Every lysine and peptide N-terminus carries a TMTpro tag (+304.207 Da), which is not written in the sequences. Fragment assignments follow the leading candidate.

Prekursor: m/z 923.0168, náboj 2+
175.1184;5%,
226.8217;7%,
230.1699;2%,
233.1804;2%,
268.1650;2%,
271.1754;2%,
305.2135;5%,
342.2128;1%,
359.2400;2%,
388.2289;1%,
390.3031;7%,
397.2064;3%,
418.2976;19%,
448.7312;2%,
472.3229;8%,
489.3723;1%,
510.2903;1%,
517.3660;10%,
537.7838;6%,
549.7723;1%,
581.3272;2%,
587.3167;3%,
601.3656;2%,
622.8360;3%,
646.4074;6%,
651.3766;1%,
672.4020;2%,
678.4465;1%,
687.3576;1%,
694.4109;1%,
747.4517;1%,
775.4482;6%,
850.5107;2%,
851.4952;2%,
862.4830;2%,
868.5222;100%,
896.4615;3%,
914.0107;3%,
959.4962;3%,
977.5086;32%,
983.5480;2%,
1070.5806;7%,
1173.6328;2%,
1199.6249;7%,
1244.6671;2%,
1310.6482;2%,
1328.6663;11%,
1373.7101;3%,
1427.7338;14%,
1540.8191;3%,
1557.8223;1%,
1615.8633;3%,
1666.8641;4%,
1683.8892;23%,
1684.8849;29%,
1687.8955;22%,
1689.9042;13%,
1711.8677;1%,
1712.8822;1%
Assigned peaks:
175.1184: y1
359.2400: y3
472.3229: y4
601.3656: y5
672.4020: y6
868.5222: y8
983.5480: y9
1070.5806: y10
1199.6249: y11
1328.6663: y12
1427.7338: y13
418.2976: b1
517.3660: b2
646.4074: b3
775.4482: b4
862.4830: b5
977.5086: b6
1173.6328: b8
1244.6671: b9
1373.7101: b10
1557.8223: b12
271.1754: y2-NH3
342.2128: y3-NH3
850.5107: y8-H2O
851.4952: y8-NH3
1310.6482: y12-H2O
959.4962: b6-H2O
390.3031: a1
489.3723: a2
747.4517: a4
914.0107: parent-H2O++
268.1650: int. PVA
397.2064: int. PVAE
510.2903: int. PVAEL
581.3272: int. PVAELA
305.2135: cleaved tag
Candidate sequences:
  LVEESDPVAELALR 99%
Formula: C75[13C]7H138N18[15N]2O27; Calculated mass: 1844.0216 Da; Bonds covered: 12 of 13; Residues the ladder does not order: P7-V8

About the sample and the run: enzyme=trypsin. Measured on Orbitrap Fusion Lumos.